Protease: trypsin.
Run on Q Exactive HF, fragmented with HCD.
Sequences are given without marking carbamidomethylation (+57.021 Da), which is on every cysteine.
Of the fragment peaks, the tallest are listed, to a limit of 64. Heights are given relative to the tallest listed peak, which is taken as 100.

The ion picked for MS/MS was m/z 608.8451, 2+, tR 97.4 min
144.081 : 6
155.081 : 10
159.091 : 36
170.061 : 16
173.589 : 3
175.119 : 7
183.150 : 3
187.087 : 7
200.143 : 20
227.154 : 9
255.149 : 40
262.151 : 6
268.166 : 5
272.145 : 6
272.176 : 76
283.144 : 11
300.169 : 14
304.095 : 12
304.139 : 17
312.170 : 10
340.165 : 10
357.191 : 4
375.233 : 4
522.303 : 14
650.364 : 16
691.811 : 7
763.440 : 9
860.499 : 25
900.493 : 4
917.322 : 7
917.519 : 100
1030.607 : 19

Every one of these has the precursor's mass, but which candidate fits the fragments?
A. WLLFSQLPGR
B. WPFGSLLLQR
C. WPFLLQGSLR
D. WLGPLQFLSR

Best fit: D
Count of matched b and y ions: 4 for A, 2 for B, 3 for C and 11 for D.

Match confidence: 0.99
Ions assigned:
- 175.119: y1
- 262.151: y2
- 375.233: y3
- 522.303: y4
- 650.364: y5
- 763.440: y6
- 860.499: y7
- 917.519: y8
- 1030.607: y9
- 300.169: b2
- 357.191: b3
- 900.493: y8-NH3
- 272.176: a2
- 155.081: internal GP
- 268.166: internal LGP
- 159.091: immonium W